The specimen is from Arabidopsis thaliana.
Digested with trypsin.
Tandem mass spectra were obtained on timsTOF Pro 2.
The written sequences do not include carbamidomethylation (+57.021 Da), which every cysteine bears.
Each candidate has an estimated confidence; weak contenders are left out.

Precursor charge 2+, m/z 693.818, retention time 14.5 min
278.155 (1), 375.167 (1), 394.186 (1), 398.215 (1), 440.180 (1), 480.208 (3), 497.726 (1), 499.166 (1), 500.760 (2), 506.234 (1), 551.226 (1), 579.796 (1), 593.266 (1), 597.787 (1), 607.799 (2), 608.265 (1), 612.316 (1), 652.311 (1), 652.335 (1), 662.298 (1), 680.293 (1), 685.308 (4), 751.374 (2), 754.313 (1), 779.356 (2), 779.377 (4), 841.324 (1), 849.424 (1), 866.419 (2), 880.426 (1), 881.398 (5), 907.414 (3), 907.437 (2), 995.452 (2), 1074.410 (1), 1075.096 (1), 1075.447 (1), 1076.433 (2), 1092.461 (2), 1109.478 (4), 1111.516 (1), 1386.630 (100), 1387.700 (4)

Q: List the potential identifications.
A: RFSDSSVQSDMK
Probability correct: 99%

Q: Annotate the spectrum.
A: 1386.630 prec, 881.398 y8, 779.377 b7, 685.308 prec-NH3++, 1109.478 b10, 480.208 y4, 751.374 a7, 907.437 b8, 1092.461 b10-NH3, 506.234 b4, 278.155 y2, 680.293 b6, 497.726 b9++, 608.265 y5, 375.167 y3-H2O, 593.266 b5, 662.298 b6-H2O

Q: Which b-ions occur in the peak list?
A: b4, b5, b6, b7, b8, b9 and b10.

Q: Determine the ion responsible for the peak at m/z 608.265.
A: m/z 608.265: y5, the last 5 residues (QSDMK), charge 1+.